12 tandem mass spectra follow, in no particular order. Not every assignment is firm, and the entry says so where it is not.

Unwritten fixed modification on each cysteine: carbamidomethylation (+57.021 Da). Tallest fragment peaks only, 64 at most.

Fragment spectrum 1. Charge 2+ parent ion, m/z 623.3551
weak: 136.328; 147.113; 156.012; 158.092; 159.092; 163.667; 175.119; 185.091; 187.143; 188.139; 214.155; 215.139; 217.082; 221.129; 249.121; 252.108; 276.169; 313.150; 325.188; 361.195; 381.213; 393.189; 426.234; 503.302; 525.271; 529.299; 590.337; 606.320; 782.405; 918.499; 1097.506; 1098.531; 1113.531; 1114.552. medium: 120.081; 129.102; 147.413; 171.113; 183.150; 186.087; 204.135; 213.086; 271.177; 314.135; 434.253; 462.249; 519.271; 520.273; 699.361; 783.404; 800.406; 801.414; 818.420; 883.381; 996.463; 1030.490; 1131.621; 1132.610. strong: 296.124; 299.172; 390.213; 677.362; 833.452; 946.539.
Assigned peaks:
- 833.45: y(8)+
- 299.17: b(3)+
- 946.54: y(9)+
- 677.36: y(6)+
- 390.21: y(3)+
- 1131.62: y(11)+
- 186.09: internal GQ
- 204.14: y(2)+
- 129.10: y(1)-H2O+
- 271.18: a(3)+
- 171.11: b(2)+
- 590.34: y(5)+
- 503.30: y(4)+
- 158.09: internal GQ-CO
- 147.11: y(1)+
- 159.09: imm(W)
Interpretation: IGQIGVSSIWGK selected as M+1
Confidence: 99%

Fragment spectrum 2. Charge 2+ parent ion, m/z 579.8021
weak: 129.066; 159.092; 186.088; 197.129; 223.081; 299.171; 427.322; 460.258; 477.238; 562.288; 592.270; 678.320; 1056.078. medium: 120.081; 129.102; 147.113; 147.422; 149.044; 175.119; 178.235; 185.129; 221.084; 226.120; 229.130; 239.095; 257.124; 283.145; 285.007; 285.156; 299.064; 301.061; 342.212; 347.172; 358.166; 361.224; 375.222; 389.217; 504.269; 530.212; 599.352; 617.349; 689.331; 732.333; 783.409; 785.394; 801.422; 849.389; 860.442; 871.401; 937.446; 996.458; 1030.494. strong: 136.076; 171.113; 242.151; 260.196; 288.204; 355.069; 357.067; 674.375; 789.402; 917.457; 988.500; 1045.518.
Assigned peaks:
- 789.40: y(7)+
- 917.46: y(9)+
- 1045.52: y(11)+
- 171.11: b(2)+
- 988.50: y(10)+
- 674.38: y(6)+
- 260.20: y(2)+
- 242.15: b(3)+
- 860.44: y(8)+
- 129.10: y(1)-H2O+
- 599.35: y(5)-H2O+
- 147.11: y(1)+
- 504.27: y(4)+
- 257.12: internal GAGA
- 617.35: y(5)+
- 375.22: y(3)+
- 299.17: b(4)+
- 129.07: internal GA
- 186.09: internal GAG
Interpretation: LGAGAN[+0.9840]GIEDIK
Confidence: 99%

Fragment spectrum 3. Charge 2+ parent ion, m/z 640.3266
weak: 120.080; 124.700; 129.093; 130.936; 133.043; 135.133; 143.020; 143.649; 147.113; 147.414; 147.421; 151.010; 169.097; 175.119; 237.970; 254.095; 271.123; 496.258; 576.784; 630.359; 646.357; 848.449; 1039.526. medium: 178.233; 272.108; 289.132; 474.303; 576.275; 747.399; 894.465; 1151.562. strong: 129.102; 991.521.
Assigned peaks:
- 991.52: y(9)+
- 474.30: y(4)+
- 289.13: b(2)+
- 747.40: y(7)+
- 272.11: b(2)-NH3+
- 576.28: y(10)++
- 894.47: y(8)+
- 1151.56: y(10)+
- 271.12: b(2)-H2O+
- 175.12: y(1)+
- 133.04: imm(C(cam))
- 646.36: y(6)+
- 496.26: y(9)++
- 120.08: imm(F)
Interpretation: KCPFTGN[+0.9840]VSIR
Confidence: 98%

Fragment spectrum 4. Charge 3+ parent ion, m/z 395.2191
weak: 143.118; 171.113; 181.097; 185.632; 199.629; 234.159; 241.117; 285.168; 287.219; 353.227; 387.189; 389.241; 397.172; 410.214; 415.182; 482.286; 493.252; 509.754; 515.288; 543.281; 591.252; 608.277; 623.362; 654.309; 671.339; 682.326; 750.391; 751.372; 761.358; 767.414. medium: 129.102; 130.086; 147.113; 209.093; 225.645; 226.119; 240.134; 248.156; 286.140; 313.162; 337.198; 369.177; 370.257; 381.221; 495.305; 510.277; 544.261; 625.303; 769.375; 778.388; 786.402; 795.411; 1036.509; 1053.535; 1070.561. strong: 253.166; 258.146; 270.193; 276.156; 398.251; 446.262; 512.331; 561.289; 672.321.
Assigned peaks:
- 398.25: b(3)+
- 561.29: y(5)+
- 270.19: b(2)+
- 253.17: b(2)-NH3+
- 258.15: y(2)-H2O+
- 446.26: y(4)+
- 672.32: y(6)-NH3+
- 276.16: y(2)+
- 370.26: a(3)+
- 147.11: y(1)+
- 129.10: y(1)-H2O+
- 1053.54: y(9)-NH3+
- 1070.56: y(9)+
- 381.22: b(3)-NH3+
- 130.09: y(1)-NH3+
- 510.28: internal RQPQ
- 495.31: b(4)+
- 544.26: y(5)-NH3+
- 795.41: b(7)+
- 769.38: y(7)-NH3+
- 248.16: b(4)++
- 286.14: internal N[+0.9840]GI
- 778.39: b(7)-NH3+
- 786.40: y(7)+
- 226.12: internal QP
- 623.36: b(5)+
- 199.63: b(3)++
- 543.28: y(5)-H2O+
- 415.18: internal N[+0.9840]GIE
- 143.12: internal GI-CO
- 389.24: y(3)+
- 285.17: internal RQ
- 767.41: a(7)+
- 671.34: y(6)-H2O+
- 171.11: internal GI
Interpretation: LRQPQN[+0.9840]GIEK
Confidence: 99%

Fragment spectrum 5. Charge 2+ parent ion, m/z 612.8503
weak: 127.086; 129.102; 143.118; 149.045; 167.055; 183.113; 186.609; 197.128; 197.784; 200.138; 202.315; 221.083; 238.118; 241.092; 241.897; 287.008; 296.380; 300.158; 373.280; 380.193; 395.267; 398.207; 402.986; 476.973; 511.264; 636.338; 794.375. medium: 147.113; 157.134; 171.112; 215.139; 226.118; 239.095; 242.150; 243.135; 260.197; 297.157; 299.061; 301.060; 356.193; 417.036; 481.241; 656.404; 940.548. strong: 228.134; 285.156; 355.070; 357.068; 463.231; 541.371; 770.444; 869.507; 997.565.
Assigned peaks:
- 997.57: y(10)+
- 541.37: y(5)+
- 285.16: b(3)+
- 770.44: y(7)+
- 869.51: y(8)+
- 228.13: b(2)+
- 356.19: b(4)+
- 242.15: internal LGA
- 940.55: y(9)+
- 147.11: y(1)+
- 260.20: y(2)+
- 171.11: internal LG
- 656.40: y(6)+
- 143.12: internal LG-CO
- 373.28: y(3)+
- 395.27: internal PALL
- 129.10: y(1)-H2O+
- 200.14: a(2)+
Interpretation: [+43.0058]-ALGAVNDPALLK
Confidence: 85%
Other contenders: anything else 15%

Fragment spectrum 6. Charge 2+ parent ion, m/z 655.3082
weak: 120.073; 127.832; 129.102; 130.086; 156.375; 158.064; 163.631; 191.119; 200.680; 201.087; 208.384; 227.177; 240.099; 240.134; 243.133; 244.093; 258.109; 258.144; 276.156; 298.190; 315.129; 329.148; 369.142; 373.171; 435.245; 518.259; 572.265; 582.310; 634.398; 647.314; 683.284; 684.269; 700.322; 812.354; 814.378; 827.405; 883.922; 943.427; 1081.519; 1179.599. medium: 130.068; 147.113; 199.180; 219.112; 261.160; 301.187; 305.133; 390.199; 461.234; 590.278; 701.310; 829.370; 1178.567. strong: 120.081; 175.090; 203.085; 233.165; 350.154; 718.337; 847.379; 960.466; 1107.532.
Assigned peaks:
- 847.38: y(7)+
- 960.47: y(8)+
- 350.15: b(3)+
- 203.09: b(2)+
- 1107.53: y(9)+
- 120.08: imm(F)
- 175.09: a(2)+
- 718.34: y(6)+
- 233.17: internal FI-CO
- 829.37: y(7)-H2O+
- 590.28: y(5)+
- 390.20: y(3)+
- 461.23: y(4)+
- 1178.57: y(10)+
- 701.31: y(6)-NH3+
- 261.16: internal FI
- 219.11: internal AF
- 147.11: y(1)+
- 373.17: y(3)-NH3+
- 243.13: internal IE
- 240.10: internal EQ-H2O
- 258.14: y(2)-H2O+
- 244.09: internal NE
- 129.10: y(1)-H2O+
- 258.11: internal EQ
- 572.27: y(5)-H2O+
- 191.12: internal AF-CO
- 130.09: y(1)-NH3+
- 329.15: internal QEA
- 700.32: y(6)-H2O+
- 518.26: internal FIEQ
- 315.13: internal EAN
- 276.16: y(2)+
- 201.09: internal EA
Interpretation: MAFIEQEANEK
Confidence: 99%

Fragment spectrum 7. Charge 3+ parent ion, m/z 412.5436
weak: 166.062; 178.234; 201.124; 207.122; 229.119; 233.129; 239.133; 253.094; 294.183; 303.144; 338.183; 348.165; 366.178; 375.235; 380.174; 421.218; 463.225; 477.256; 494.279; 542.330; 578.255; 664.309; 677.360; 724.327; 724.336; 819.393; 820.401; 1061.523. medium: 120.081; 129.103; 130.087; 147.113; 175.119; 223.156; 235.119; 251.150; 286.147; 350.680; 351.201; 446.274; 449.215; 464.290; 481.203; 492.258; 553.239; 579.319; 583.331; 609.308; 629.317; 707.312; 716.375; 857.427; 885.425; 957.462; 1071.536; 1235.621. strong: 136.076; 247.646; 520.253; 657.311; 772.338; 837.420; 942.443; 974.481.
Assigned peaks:
- 772.34: b(6)+
- 520.25: b(4)+
- 942.44: b(8)+
- 136.08: imm(Y)
- 657.31: b(5)+
- 492.26: a(4)+
- 1235.62: precursor+
- 120.08: imm(F)
- 129.10: y(1)-H2O+
- 130.09: y(1)-NH3+
- 857.43: a(7)+
- 579.32: y(5)+
- 147.11: y(1)+
- 629.32: a(5)+
- 449.22: b(3)+
- 286.15: b(2)+
- 351.20: y(3)+
- 446.27: y(4)-H2O+
- 885.43: b(7)+
- 716.38: y(6)+
- 464.29: y(4)+
- 366.18: internal HDI
- 294.18: y(2)+
- 421.22: a(3)+
- 201.12: internal DI-CO
- 253.09: internal HD
- 229.12: internal DI
Interpretation: REYAHDIGFK
Confidence: 99%

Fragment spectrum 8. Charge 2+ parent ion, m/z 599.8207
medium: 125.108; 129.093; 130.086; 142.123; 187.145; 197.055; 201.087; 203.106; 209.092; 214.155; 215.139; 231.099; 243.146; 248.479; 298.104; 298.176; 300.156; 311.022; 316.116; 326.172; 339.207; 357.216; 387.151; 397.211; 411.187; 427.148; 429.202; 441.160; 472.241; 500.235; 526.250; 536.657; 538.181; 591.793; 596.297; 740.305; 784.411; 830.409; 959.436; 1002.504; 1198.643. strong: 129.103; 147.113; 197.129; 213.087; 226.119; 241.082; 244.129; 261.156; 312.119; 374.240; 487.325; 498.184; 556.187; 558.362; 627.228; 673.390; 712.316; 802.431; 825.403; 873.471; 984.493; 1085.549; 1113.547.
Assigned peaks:
- 261.16: y(2)+
- 374.24: y(3)+
- 129.10: y(1)-H2O+
- 712.32: b(7)+
- 802.43: y(7)+
- 873.47: y(8)+
- 197.13: b(2)-H2O+
- 147.11: y(1)+
- 213.09: internal TE[-18.0106]
- 825.40: b(8)+
- 984.49: y(9)+
- 244.13: y(2)-NH3+
- 312.12: internal E[-18.0106]AE
- 673.39: y(6)+
- 558.36: y(5)+
- 1085.55: y(10)+
- 487.33: y(4)+
- 300.16: internal DAI
- 316.12: internal AED
- 427.15: internal E[-18.0106]AED
- 326.17: b(3)+
- 187.15: a(2)+
- 215.14: b(2)+
- 387.15: internal AEDA
- 298.18: a(3)+
- 429.20: internal EDAI
- 243.15: y(2)-H2O+
- 130.09: y(1)-NH3+
- 201.09: internal AE
- 397.21: b(4)+
- 526.25: b(5)+
- 298.10: internal AED-H2O
- 357.22: y(3)-NH3+
Interpretation: LTE[-18.0106]AEDAIINK
Confidence: 65%
Other contenders: LT[-18.0106]EAEDAIINK 25%
The doubt is over which residue is modified.

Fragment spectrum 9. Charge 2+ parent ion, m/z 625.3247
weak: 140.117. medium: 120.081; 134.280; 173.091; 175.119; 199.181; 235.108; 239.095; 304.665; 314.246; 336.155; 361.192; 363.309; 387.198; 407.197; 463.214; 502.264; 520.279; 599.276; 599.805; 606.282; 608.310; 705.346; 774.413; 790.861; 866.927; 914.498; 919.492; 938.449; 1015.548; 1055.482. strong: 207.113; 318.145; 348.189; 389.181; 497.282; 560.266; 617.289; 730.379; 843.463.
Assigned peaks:
- 617.29: y(7)+
- 730.38: y(8)+
- 389.18: b(4)-H2O+
- 207.11: a(2)+
- 560.27: y(6)+
- 318.15: b(3)-H2O+
- 843.46: y(9)+
- 348.19: y(4)+
- 463.21: y(5)+
- 407.20: b(4)+
- 914.50: y(10)+
- 1015.55: y(11)+
- 235.11: b(2)+
- 520.28: b(5)+
- 336.16: b(3)+
- 599.28: y(7)-H2O+
- 120.08: imm(F)
- 502.26: b(5)-H2O+
- 173.09: internal TA
Interpretation: SFTAIIGPN[+0.9840]GSGK
Confidence: 98%

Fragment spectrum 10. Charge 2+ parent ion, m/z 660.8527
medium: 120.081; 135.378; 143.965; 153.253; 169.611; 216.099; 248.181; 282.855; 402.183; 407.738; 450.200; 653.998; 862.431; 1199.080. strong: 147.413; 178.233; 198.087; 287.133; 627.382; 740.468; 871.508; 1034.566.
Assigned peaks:
- 871.51: y(7)+
- 287.13: b(3)+
- 1034.57: y(8)+
- 198.09: b(2)-H2O+
- 627.38: y(5)+
- 740.47: y(6)+
- 216.10: b(2)+
- 450.20: b(4)+
Interpretation: [+43.0058]-TAAYMLPILER
Confidence: 90%

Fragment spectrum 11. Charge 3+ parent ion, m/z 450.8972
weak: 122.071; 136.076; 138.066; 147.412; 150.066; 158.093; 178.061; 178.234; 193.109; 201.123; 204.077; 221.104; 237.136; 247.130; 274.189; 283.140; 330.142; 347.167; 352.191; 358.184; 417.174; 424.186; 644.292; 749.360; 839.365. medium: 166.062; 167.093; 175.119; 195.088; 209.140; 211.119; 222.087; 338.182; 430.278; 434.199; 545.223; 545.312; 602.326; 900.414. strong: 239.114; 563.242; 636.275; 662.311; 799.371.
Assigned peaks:
- 636.28: b(5)+
- 175.12: y(1)+
- 602.33: y(6)+
- 430.28: y(4)+
- 274.19: y(2)+
- 158.09: y(1)-NH3+
- 136.08: imm(Y)
- 358.18: b(3)+
- 749.36: b(6)+
Interpretation: SRNYDLGN[+0.9840]GVVR
Confidence: 99%

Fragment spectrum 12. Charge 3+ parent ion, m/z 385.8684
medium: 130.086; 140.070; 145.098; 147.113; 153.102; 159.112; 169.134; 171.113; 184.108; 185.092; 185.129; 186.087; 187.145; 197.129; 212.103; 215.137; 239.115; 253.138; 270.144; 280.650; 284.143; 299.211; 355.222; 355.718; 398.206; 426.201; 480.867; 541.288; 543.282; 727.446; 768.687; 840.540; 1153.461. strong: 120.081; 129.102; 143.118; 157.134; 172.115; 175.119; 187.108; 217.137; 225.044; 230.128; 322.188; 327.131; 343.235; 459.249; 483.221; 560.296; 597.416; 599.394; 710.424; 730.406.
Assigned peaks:
- 483.22: b(5)+
- 560.30: y(4)+
- 175.12: y(1)+
- 459.25: y(3)+
- 322.19: y(2)+
- 230.13: y(3)++
- 327.13: b(3)+
- 120.08: imm(F)
- 730.41: y(6)+
- 280.65: y(4)++
- 184.11: a(2)+
- 398.21: a(4)+
- 212.10: b(2)+
- 426.20: b(4)+
Interpretation: QT[-18.0106]DVGITHFR
Confidence: 45%
Other contenders: QTD[-18.0106]VGITHFR 40%; anything else 15%
The doubt is over which residue is modified.

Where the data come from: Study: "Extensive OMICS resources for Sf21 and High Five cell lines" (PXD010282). Organisms in this study: Spodoptera frugiperda and Trichoplusia ni. enzyme=trypsin. These are deconvoluted peaks, so an ion of higher charge, the precursor included, can appear at its 1+ m/z.